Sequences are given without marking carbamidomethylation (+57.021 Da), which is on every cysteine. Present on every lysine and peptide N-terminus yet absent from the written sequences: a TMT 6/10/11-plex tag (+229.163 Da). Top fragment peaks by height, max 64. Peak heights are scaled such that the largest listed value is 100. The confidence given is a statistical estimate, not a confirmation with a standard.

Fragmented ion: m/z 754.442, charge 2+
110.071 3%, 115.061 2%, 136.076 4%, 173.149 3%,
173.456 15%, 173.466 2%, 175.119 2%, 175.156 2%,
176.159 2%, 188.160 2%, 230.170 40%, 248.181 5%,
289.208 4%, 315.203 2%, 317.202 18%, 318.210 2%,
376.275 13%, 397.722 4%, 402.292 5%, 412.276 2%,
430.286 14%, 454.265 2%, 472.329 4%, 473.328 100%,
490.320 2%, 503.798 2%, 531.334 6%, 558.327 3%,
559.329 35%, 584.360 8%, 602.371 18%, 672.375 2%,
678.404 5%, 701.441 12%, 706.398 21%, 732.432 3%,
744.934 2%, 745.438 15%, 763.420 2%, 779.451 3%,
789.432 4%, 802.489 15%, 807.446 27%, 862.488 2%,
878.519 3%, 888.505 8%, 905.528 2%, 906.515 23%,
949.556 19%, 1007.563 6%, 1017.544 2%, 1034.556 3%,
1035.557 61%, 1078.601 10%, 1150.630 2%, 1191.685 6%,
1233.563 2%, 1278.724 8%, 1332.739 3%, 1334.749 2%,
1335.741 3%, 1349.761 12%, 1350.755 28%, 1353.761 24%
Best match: SLEFTVEPK
Assignment confidence: 0.99
Modified residues: only the fixed ones
Elemental formula: C64[13C]8H116N12[15N]2O20
Calculated monoisotopic mass: 1506.8699 Da
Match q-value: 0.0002
Stretches of unproven order: none
Annotated peaks: 376.28 [y1]; 473.33 [y2]; 602.37 [y3]; 701.44 [y4]; 802.49 [y5]; 949.56 [y6]; 1078.60 [y7]; 1191.69 [y8]; 317.20 [b1]; 430.29 [b2]; 559.33 [b3]; 706.40 [b4]; 807.45 [b5]; 906.52 [b6]; 1035.56 [b7]; 584.36 [y3-H2O]; 412.28 [b2-H2O]; 789.43 [b5-H2O]; 888.51 [b6-H2O]; 1017.54 [b7-H2O]; 289.21 [a1]; 402.29 [a2]; 531.33 [a3]; 678.40 [a4]; 779.45 [a5]; 878.52 [a6]; 1007.56 [a7]; 745.44 [prec-H2O^2]; 230.17 [tag ion]

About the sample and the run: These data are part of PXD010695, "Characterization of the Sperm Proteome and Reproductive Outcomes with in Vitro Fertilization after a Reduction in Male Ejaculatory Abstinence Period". Derived from Homo sapiens. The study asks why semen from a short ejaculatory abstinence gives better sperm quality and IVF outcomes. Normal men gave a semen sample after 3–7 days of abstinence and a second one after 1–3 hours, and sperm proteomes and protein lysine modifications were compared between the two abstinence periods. Sample conditions: material: sperm from semen; clinical group: normal. Protease used: trypsin. Mass spectrometer Orbitrap Fusion, fragmentation HCD.